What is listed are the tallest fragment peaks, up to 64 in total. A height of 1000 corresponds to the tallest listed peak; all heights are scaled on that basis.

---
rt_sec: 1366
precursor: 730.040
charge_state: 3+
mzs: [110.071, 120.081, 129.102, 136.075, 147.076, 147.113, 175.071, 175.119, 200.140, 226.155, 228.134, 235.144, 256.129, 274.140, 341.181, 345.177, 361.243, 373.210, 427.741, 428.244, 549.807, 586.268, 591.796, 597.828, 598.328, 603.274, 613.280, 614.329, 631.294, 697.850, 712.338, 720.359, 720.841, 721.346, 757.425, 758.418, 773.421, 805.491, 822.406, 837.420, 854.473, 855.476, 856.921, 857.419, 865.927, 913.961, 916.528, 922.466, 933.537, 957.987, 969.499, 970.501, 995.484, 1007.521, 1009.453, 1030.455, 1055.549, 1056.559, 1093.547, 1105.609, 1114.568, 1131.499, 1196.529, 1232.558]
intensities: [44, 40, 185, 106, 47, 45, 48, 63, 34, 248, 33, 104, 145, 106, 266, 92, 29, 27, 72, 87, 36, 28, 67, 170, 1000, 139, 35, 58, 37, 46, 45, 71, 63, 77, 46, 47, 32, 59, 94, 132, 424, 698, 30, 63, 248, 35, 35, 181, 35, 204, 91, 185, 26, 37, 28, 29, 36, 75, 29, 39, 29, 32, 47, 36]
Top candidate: SSVALSGTNHEGDQPPHLTLK - 99%
Modifications: none; Molecular formula: C93H150N28O33; Monoisotopic mass: 2187.0920 Da; Share of listed intensity explained: 27%; Peptide ends: one end was not made by the enzyme
Marked peaks:
147.11  y1
361.24  y3
805.49  y7
933.54  y8
1105.61  y10
822.41  y15^2
865.93  y16^2
922.47  y17^2
957.99  y18^2
1007.52  y19^2
175.07  b2
274.14  b3
345.18  b4
129.10  y1-18
916.53  y8-17
856.92  y16-18^2
857.42  y16-17^2
913.96  y17-17^2
256.13  b3-18
147.08  a2
110.07  H immonium

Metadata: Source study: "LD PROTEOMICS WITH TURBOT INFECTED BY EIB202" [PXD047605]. The specimen is from Scophthalmus maximus. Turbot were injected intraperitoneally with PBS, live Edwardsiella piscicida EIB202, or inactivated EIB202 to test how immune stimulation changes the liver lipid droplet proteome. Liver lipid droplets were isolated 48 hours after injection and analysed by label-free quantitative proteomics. Sample details: material: liver lipid droplets; time: 48 hours post-injection; treatment: PBS injection (control). The digesting enzyme was trypsin. Data were collected with HCD fragmentation on Q Exactive HF.